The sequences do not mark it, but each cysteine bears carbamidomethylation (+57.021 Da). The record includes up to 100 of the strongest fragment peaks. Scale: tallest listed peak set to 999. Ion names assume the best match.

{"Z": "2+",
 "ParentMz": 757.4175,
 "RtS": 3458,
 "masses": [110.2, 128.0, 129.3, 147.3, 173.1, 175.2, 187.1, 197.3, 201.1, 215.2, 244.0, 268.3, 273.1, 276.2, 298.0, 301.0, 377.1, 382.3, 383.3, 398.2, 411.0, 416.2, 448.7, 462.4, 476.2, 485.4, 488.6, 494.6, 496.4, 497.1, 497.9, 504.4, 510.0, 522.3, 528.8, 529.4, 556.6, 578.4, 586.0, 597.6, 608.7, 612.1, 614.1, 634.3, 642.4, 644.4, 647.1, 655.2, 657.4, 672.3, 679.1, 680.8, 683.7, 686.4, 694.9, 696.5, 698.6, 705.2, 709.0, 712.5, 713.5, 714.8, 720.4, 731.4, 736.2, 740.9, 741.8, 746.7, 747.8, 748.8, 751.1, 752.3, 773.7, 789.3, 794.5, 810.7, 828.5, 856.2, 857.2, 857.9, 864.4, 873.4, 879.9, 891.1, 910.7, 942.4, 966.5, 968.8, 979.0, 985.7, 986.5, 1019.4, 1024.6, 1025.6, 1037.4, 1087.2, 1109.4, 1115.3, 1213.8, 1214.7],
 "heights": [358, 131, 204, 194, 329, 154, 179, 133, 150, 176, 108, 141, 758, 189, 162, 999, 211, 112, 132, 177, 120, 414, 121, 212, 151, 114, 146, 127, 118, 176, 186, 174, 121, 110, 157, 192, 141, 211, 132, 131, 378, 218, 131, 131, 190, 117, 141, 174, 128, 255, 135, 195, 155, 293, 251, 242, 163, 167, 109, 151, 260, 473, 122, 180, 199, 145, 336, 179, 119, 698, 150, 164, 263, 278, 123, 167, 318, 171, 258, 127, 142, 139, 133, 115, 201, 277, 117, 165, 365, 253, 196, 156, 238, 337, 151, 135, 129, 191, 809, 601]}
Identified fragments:
147.3  y1+ +K
276.2  y2+ +E
686.4  y6+
985.7  y9+ +IVS
1213.8  y11+ +DI
301.0  b2+ +HY
416.2  b3+ +D
529.4  b4+ +I
642.4  b5+ +I
828.5  b7+ +VS
1024.6  b9+ +PV
398.2  b3-H2O+
273.1  a2+
748.8  precursor-H2O++
1214.7  y11+ isotope
Suggested sequence: HYDIIVSPVITEK
Est. probability: 99%
Other candidates: -
Mass error: +1.1 ppm
Share of listed intensity explained: 29%
Taxon: Methylorubrum extorquens

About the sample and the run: Origin (species): Methylorubrum extorquens PA1. The study examines how rare-earth elements such as La3+ regulate methanol dehydrogenases and other proteins in the phyllosphere bacterium Methylobacterium extorquens PA1. Proteomes of bacteria recovered from Arabidopsis thaliana leaves (in planta) were compared with those of bacteria grown on plates, and La3+-regulated proteins were identified in defined media. enzyme=trypsin. Note that the data were acquired on Orbitrap Fusion with HCD fragmentation. Fragment tolerance: 0.5 m/z.